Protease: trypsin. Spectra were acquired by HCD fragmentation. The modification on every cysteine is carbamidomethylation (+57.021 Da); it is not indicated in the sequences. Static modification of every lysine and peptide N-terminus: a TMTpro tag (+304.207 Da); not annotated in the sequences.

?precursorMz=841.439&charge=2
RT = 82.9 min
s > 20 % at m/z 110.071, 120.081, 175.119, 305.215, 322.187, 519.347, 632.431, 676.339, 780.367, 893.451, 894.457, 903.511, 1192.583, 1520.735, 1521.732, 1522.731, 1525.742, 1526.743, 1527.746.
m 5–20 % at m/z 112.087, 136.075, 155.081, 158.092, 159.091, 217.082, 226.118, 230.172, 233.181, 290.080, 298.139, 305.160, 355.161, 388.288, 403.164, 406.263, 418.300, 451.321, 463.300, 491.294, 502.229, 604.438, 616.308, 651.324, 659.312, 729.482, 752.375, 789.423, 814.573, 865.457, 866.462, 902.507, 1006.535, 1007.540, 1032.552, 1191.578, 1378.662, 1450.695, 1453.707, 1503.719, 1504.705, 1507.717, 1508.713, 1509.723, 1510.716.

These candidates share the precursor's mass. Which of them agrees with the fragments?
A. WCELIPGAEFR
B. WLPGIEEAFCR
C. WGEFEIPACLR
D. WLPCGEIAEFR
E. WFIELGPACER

Answer: A
Count of matched b and y ions: 11 for A, 3 for B, 3 for C, 4 for D and 3 for E.

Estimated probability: 99%
Fragment assignments: {"y2": 322.187, "y6": 676.339, "y1": 175.119, "b3": 780.367, "b4": 893.451, "intact tag": 305.215, "F immonium": 120.081, "y6-NH3": 659.312, "PGAE internal": 355.161, "b1": 491.294, "b5": 1006.535, "a1": 463.300, "y8": 902.507, "PGA internal": 226.118, "CEL internal": 403.164, "y10": 1191.578, "y1-NH3": 158.092, "y7": 789.423, "W immonium": 159.091, "a4 iso1": 866.462, "b2": 651.324, "a4": 865.457, "y2-NH3": 305.160, "a3": 752.375, "PGAEF internal": 502.229, "R-NH3 immonium": 112.087}